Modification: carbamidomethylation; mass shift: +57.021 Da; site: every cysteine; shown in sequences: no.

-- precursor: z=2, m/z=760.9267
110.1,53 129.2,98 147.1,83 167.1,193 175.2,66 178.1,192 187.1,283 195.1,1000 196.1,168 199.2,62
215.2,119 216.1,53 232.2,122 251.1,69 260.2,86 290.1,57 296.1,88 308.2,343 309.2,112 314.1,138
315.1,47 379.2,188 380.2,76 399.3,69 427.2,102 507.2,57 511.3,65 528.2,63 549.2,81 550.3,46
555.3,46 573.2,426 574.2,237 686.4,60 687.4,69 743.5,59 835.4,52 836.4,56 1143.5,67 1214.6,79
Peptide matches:
  GHIAGATNLLPSEIK (99%)
Mods: none | Theoretical neutral mass: 1519.8358 Da | Error: +2.0 ppm | Intensity explained: 55% | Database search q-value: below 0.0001 | Measured neutral mass: 1519.839 Da | Residues whose order the peaks leave open: G1-H2, G5-A6, T7-L9, P11-E13
Peaks accounted for: {"y1": 147.1, "y2": 260.2, "y5": 573.2, "y6": 686.4, "b2": 195.1, "b3": 308.2, "b4": 379.2, "b6": 507.2, "b9": 835.4, "y1-H2O": 129.2, "y5-H2O": 555.3, "b2-NH3": 178.1, "b3-H2O": 290.1, "a2": 167.1, "imm H": 110.1}

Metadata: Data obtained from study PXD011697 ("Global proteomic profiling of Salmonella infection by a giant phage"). Sample: Salmonella phage SPN3US. Sample conditions: material: cells; medium: M9CA medium with glucose. Peptides were generated by digestion with trypsin. The spectra were recorded on Orbitrap Fusion Lumos. Expect fragment mass errors of up to 0.5 m/z.